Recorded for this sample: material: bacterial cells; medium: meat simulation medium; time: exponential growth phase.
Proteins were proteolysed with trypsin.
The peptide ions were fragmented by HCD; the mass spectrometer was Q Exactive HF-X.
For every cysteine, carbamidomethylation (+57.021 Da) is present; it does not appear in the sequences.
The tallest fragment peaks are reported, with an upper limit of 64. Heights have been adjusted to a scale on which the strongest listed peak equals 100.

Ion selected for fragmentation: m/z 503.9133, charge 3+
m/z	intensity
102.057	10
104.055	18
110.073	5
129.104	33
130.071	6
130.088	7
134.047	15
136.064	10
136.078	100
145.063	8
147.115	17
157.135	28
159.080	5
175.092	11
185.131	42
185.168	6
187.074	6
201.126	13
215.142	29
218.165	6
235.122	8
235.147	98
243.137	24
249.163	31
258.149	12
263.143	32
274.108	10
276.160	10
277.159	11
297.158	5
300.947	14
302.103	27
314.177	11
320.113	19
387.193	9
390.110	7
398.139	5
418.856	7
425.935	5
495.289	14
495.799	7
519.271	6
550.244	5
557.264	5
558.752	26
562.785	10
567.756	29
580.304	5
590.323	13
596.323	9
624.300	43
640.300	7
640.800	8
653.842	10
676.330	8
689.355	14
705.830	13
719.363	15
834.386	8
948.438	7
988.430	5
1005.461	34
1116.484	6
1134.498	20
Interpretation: VYIEGNDEGKEEK
P(correct): 0.99
Mods: none
Calculated monoisotopic mass: 1508.6995 Da
Mass error: +12.3 ppm
Explained intensity: 66%
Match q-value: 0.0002
Protein: DNA topoisomerase 1 (topA, A0AAW8RFP7)
Organism: Carnobacterium divergens
Observed mass: 1508.718 Da
Stretches of unproven order: G9-E11
Ions assigned:
102.057	10	imm(E)
104.055	18	unassigned
110.073	5	unassigned
129.104	33	y1-H2O
130.071	6	y2-NH3(2+)
130.088	7	y1-NH3
134.047	15	unassigned
136.064	10	unassigned
136.078	100	imm(Y)
145.063	8	unassigned
147.115	17	y1
157.135	28	unassigned
159.080	5	int EG-CO
175.092	11	unassigned
185.131	42	unassigned
185.168	6	unassigned
187.074	6	int EG
201.126	13	unassigned
215.142	29	int IE-CO
218.165	6	unassigned
235.122	8	unassigned
235.147	98	a2
243.137	24	int IE
249.163	31	int YI-CO
258.149	12	y2-H2O
263.143	32	b2
274.108	10	unassigned
276.160	10	y2
277.159	11	int YI
297.158	5	unassigned
300.947	14	unassigned
302.103	27	int DEG
314.177	11	unassigned
320.113	19	unassigned
387.193	9	y3-H2O
390.110	7	unassigned
398.139	5	unassigned
418.856	7	unassigned
425.935	5	unassigned
495.289	14	unassigned
495.799	7	unassigned
519.271	6	unassigned
550.244	5	unassigned
557.264	5	unassigned
558.752	26	y10-H2O(2+)
562.785	10	unassigned
567.756	29	y10(2+)
580.304	5	unassigned
590.323	13	y5
596.323	9	unassigned
624.300	43	y11(2+)
640.300	7	unassigned
640.800	8	unassigned
653.842	10	unassigned
676.330	8	b6
689.355	14	unassigned
705.830	13	y12(2+)
719.363	15	y6
834.386	8	y7
948.438	7	y8
988.430	5	y9-NH3
1005.461	34	y9
1116.484	6	y10-H2O
1134.498	20	y10